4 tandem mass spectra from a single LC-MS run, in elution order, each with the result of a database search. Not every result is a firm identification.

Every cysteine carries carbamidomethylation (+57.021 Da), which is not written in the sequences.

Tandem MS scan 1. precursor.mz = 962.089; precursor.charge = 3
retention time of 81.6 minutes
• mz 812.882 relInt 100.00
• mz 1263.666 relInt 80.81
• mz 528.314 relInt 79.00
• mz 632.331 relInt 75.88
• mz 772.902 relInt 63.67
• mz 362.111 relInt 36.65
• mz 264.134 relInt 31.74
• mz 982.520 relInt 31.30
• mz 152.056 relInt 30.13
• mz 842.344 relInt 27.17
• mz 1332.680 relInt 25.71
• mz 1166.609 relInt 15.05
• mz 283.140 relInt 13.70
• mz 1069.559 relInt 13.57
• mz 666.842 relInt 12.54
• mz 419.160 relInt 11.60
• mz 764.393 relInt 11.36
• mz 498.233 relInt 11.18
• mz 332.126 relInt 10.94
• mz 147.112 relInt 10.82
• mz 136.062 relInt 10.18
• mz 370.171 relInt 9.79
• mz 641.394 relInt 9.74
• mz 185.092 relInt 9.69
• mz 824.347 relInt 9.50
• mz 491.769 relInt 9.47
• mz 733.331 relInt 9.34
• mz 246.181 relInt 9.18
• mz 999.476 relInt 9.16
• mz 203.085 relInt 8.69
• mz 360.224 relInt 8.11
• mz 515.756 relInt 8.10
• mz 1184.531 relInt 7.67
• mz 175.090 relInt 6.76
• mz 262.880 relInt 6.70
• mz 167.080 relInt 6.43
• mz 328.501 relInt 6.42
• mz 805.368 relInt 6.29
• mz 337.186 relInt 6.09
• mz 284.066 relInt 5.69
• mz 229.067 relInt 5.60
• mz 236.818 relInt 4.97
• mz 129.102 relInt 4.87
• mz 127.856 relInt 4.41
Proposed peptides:
  MAESPCSPSGQQPPS(ph)PPSPDELPANVK | 65%
  MAESPCS(ph)PSGQQPPSPPSPDELPANVK | 25%
  MAESPCSPS(ph)GQQPPSPPSPDELPANVK | 5%
Protein's organism: Homo sapiens
Identified fragments, taking the likeliest candidate:
• mz 812.882 relInt 100.00 ion y15^2
• mz 1263.666 relInt 80.81 ion y12
• mz 528.314 relInt 79.00 ion y5
• mz 632.331 relInt 75.88 ion y12^2
• mz 772.902 relInt 63.67 ion unknown
• mz 362.111 relInt 36.65 ion internal-PPS(ph)
• mz 264.134 relInt 31.74 ion unknown
• mz 982.520 relInt 31.30 ion y9
• mz 152.056 relInt 30.13 ion unknown
• mz 842.344 relInt 27.17 ion unknown
• mz 1332.680 relInt 25.71 ion y13-H3PO4
• mz 1166.609 relInt 15.05 ion y11
• mz 283.140 relInt 13.70 ion internal-PAN
• mz 1069.559 relInt 13.57 ion y10
• mz 666.842 relInt 12.54 ion y13-H3PO4^2
• mz 419.160 relInt 11.60 ion b4
• mz 764.393 relInt 11.36 ion unknown
• mz 498.233 relInt 11.18 ion internal-PSGQQ
• mz 332.126 relInt 10.94 ion b3
• mz 147.112 relInt 10.82 ion y1
• mz 136.062 relInt 10.18 ion unknown
• mz 370.171 relInt 9.79 ion internal-PSGQ
• mz 641.394 relInt 9.74 ion y6
• mz 185.092 relInt 9.69 ion internal-SP
• mz 824.347 relInt 9.50 ion unknown
• mz 491.769 relInt 9.47 ion y9^2
• mz 733.331 relInt 9.34 ion unknown
• mz 246.181 relInt 9.18 ion y2
• mz 999.476 relInt 9.16 ion unknown
• mz 203.085 relInt 8.69 ion b2
• mz 360.224 relInt 8.11 ion y3
• mz 515.756 relInt 8.10 ion unknown
• mz 1184.531 relInt 7.67 ion unknown
• mz 175.090 relInt 6.76 ion a2
• mz 262.880 relInt 6.70 ion unknown
• mz 167.080 relInt 6.43 ion internal-SP-H2O
• mz 328.501 relInt 6.42 ion unknown
• mz 805.368 relInt 6.29 ion unknown
• mz 337.186 relInt 6.09 ion unknown
• mz 284.066 relInt 5.69 ion unknown
• mz 229.067 relInt 5.60 ion unknown
• mz 236.818 relInt 4.97 ion unknown
• mz 129.102 relInt 4.87 ion y1-H2O
• mz 127.856 relInt 4.41 ion unknown

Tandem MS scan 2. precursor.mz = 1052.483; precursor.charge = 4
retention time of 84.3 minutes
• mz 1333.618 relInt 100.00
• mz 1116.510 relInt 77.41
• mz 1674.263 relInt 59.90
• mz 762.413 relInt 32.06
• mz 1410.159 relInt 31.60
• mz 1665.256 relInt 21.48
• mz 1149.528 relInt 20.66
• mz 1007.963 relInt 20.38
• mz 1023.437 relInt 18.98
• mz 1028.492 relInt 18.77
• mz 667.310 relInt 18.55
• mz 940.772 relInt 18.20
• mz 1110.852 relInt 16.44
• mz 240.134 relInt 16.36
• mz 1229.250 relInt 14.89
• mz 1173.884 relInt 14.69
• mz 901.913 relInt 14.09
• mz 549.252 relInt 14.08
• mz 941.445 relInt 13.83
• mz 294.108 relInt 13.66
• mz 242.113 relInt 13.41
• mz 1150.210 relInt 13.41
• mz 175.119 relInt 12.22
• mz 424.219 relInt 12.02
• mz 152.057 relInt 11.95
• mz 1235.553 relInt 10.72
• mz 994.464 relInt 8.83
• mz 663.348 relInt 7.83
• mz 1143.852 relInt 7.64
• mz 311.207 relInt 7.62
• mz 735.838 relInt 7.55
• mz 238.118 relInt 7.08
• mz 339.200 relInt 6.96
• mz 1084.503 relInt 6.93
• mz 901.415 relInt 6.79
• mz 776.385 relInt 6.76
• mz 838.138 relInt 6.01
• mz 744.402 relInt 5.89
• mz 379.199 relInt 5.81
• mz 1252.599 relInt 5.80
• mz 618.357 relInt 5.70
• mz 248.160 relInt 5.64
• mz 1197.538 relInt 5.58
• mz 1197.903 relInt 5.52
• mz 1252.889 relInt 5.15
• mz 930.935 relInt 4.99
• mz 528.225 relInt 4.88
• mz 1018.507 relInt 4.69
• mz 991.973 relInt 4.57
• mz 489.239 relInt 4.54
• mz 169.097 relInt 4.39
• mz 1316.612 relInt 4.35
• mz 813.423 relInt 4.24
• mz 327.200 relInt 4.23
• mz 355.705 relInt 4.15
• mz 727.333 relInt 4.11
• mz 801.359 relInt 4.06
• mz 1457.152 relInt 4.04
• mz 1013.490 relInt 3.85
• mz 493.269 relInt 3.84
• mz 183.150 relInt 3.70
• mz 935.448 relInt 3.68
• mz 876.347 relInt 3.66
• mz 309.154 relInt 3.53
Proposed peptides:
  SGPLS(ph)PAAVPGNQMPPRPPSGQSDSIMHPSMNQSSIAQDR | 90%
Chemical formula: C171H277N54O62PS3
Matched intensity: 60%
Protein's organism: Homo sapiens
Order not fixed by the main ion series: S1-P3, L4-S5, P6-V9, P10-M14, P15-R17, P18-D24, S25-I26, P29-S30, M31-Q33, S34-I36, A37-D39
Identified fragments:
• mz 1333.618 relInt 100.00 ion y12
• mz 1116.510 relInt 77.41 ion y31^3
• mz 1674.263 relInt 59.90 ion y31^2
• mz 762.413 relInt 32.06 ion b9-H3PO4
• mz 1410.159 relInt 31.60 ion unknown
• mz 1665.256 relInt 21.48 ion y31-H2O^2
• mz 1149.528 relInt 20.66 ion y10
• mz 1007.963 relInt 20.38 ion unknown
• mz 1023.437 relInt 18.98 ion unknown
• mz 1028.492 relInt 18.77 ion unknown
• mz 667.310 relInt 18.55 ion y12^2
• mz 940.772 relInt 18.20 ion y26^3
• mz 1110.852 relInt 16.44 ion unknown
• mz 240.134 relInt 16.36 ion internal-PAA
• mz 1229.250 relInt 14.89 ion y35^3
• mz 1173.884 relInt 14.69 ion unknown
• mz 901.913 relInt 14.09 ion y16^2 iso1
• mz 549.252 relInt 14.08 ion unknown
• mz 941.445 relInt 13.83 ion unknown
• mz 294.108 relInt 13.66 ion unknown
• mz 242.113 relInt 13.41 ion b3
• mz 1150.210 relInt 13.41 ion unknown
• mz 175.119 relInt 12.22 ion y1
• mz 424.219 relInt 12.02 ion b5-H3PO4
• mz 152.057 relInt 11.95 ion unknown
• mz 1235.553 relInt 10.72 ion y23^2
• mz 994.464 relInt 8.83 ion unknown
• mz 663.348 relInt 7.83 ion b8-H3PO4
• mz 1143.852 relInt 7.64 ion unknown
• mz 311.207 relInt 7.62 ion unknown
• mz 735.838 relInt 7.55 ion y13^2
• mz 238.118 relInt 7.08 ion unknown
• mz 339.200 relInt 6.96 ion internal-PAAV
• mz 1084.503 relInt 6.93 ion unknown
• mz 901.415 relInt 6.79 ion y16^2
• mz 776.385 relInt 6.76 ion y7
• mz 838.138 relInt 6.01 ion unknown
• mz 744.402 relInt 5.89 ion unknown
• mz 379.199 relInt 5.81 ion unknown
• mz 1252.599 relInt 5.80 ion unknown
• mz 618.357 relInt 5.70 ion unknown
• mz 248.160 relInt 5.64 ion unknown
• mz 1197.538 relInt 5.58 ion unknown
• mz 1197.903 relInt 5.52 ion unknown
• mz 1252.889 relInt 5.15 ion unknown
• mz 930.935 relInt 4.99 ion unknown
• mz 528.225 relInt 4.88 ion internal-PGNQM
• mz 1018.507 relInt 4.69 ion unknown
• mz 991.973 relInt 4.57 ion unknown
• mz 489.239 relInt 4.54 ion y4
• mz 169.097 relInt 4.39 ion internal-PA
• mz 1316.612 relInt 4.35 ion unknown
• mz 813.423 relInt 4.24 ion unknown
• mz 327.200 relInt 4.23 ion unknown
• mz 355.705 relInt 4.15 ion unknown
• mz 727.333 relInt 4.11 ion y13-NH3^2
• mz 801.359 relInt 4.06 ion y14^2
• mz 1457.152 relInt 4.04 ion unknown
• mz 1013.490 relInt 3.85 ion unknown
• mz 493.269 relInt 3.84 ion unknown
• mz 183.150 relInt 3.70 ion unknown
• mz 935.448 relInt 3.68 ion unknown
• mz 876.347 relInt 3.66 ion unknown
• mz 309.154 relInt 3.53 ion unknown

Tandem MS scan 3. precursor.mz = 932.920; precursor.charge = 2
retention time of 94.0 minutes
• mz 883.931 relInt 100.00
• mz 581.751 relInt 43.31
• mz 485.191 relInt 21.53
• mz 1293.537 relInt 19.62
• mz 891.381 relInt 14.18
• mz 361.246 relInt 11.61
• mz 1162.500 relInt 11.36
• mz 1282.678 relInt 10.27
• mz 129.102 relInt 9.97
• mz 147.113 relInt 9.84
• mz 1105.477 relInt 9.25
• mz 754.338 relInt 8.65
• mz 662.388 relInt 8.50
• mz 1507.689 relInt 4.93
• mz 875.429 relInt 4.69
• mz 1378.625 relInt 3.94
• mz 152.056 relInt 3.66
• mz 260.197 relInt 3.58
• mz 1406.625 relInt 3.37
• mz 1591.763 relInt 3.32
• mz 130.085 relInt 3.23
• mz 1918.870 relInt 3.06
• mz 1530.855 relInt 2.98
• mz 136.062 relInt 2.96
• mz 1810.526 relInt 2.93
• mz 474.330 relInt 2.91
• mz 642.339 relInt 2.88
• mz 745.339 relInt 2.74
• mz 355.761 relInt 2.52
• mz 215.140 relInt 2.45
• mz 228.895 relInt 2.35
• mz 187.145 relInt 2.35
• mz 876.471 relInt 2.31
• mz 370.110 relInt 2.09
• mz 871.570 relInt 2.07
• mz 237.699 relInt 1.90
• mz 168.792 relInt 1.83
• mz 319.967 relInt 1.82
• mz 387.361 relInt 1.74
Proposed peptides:
  (ac)-S(ph)CGRPPPDVDGMITLK | 99%
Chemical formula: C75H126N21O28PS2
Matched intensity: 86%
Protein's organism: Homo sapiens
Order not fixed by the main ion series: S1-R4, P5-D8, V9-D10, G11-M12
Identified fragments:
• mz 883.931 relInt 100.00 ion precursor-H3PO4^2
• mz 581.751 relInt 43.31 ion b11-H3PO4^2
• mz 485.191 relInt 21.53 ion b4-H3PO4
• mz 1293.537 relInt 19.62 ion b12-H3PO4
• mz 891.381 relInt 14.18 ion b8-H3PO4
• mz 361.246 relInt 11.61 ion y3
• mz 1162.500 relInt 11.36 ion b11-H3PO4
• mz 1282.678 relInt 10.27 ion y12
• mz 129.102 relInt 9.97 ion y1-H2O
• mz 147.113 relInt 9.84 ion y1
• mz 1105.477 relInt 9.25 ion b10-H3PO4
• mz 754.338 relInt 8.65 ion b14-H3PO4^2
• mz 662.388 relInt 8.50 ion y6
• mz 1507.689 relInt 4.93 ion b14-H3PO4
• mz 875.429 relInt 4.69 ion unknown
• mz 1378.625 relInt 3.94 ion unknown
• mz 152.056 relInt 3.66 ion unknown
• mz 260.197 relInt 3.58 ion y2
• mz 1406.625 relInt 3.37 ion b13-H3PO4
• mz 1591.763 relInt 3.32 ion unknown
• mz 130.085 relInt 3.23 ion y1-NH3
• mz 1918.870 relInt 3.06 ion unknown
• mz 1530.855 relInt 2.98 ion unknown
• mz 136.062 relInt 2.96 ion unknown
• mz 1810.526 relInt 2.93 ion unknown
• mz 474.330 relInt 2.91 ion y4
• mz 642.339 relInt 2.88 ion unknown
• mz 745.339 relInt 2.74 ion unknown
• mz 355.761 relInt 2.52 ion unknown
• mz 215.140 relInt 2.45 ion internal-IT
• mz 228.895 relInt 2.35 ion unknown
• mz 187.145 relInt 2.35 ion internal-IT-CO
• mz 876.471 relInt 2.31 ion y8
• mz 370.110 relInt 2.09 ion unknown
• mz 871.570 relInt 2.07 ion unknown
• mz 237.699 relInt 1.90 ion unknown
• mz 168.792 relInt 1.83 ion unknown
• mz 319.967 relInt 1.82 ion unknown
• mz 387.361 relInt 1.74 ion unknown

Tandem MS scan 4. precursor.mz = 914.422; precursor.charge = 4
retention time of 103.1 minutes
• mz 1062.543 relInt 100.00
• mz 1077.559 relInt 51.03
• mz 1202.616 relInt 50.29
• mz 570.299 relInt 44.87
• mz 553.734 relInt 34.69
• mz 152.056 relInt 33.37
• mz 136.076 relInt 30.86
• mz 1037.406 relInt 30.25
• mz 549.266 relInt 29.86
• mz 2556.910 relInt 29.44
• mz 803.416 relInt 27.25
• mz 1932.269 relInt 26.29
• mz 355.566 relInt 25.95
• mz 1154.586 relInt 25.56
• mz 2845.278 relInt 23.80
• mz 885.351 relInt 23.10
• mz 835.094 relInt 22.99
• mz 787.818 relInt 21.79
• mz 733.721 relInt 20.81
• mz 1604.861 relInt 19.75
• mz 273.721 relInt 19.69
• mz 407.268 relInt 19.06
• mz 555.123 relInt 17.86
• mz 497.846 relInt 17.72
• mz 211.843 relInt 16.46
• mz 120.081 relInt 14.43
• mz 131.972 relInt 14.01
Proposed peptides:
  RSSSSS(ph)AAAST(ph)PPPGPPAPADPLGYLPLHGGYQYK | 10%
  RSSSS(ph)SAAAST(ph)PPPGPPAPADPLGYLPLHGGYQYK | 10%
  RSSS(ph)SSAAAST(ph)PPPGPPAPADPLGYLPLHGGYQYK | 10%
  RSS(ph)SSSAAAST(ph)PPPGPPAPADPLGYLPLHGGYQYK | 10%
Identified fragments, taking the likeliest candidate:
• mz 1062.543 relInt 100.00 ion y9
• mz 1077.559 relInt 51.03 ion y20^2
• mz 1202.616 relInt 50.29 ion unknown
• mz 570.299 relInt 44.87 ion unknown
• mz 553.734 relInt 34.69 ion unknown
• mz 152.056 relInt 33.37 ion unknown
• mz 136.076 relInt 30.86 ion imm. Y
• mz 1037.406 relInt 30.25 ion unknown
• mz 549.266 relInt 29.86 ion internal-PPAPAD
• mz 2556.910 relInt 29.44 ion unknown
• mz 803.416 relInt 27.25 ion y14^2
• mz 1932.269 relInt 26.29 ion unknown
• mz 355.566 relInt 25.95 ion unknown
• mz 1154.586 relInt 25.56 ion y22^2
• mz 2845.278 relInt 23.80 ion unknown
• mz 885.351 relInt 23.10 ion b9
• mz 835.094 relInt 22.99 ion unknown
• mz 787.818 relInt 21.79 ion unknown
• mz 733.721 relInt 20.81 ion unknown
• mz 1604.861 relInt 19.75 ion unknown
• mz 273.721 relInt 19.69 ion unknown
• mz 407.268 relInt 19.06 ion unknown
• mz 555.123 relInt 17.86 ion unknown
• mz 497.846 relInt 17.72 ion unknown
• mz 211.843 relInt 16.46 ion unknown
• mz 120.081 relInt 14.43 ion unknown
• mz 131.972 relInt 14.01 ion unknown

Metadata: In terms of species, the sample is from Homo sapiens. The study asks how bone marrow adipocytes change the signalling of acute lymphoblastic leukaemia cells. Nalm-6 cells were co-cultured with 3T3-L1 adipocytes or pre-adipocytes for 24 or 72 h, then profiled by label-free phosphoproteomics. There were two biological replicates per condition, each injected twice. The proteins were cleaved with trypsin. Run on Q Exactive.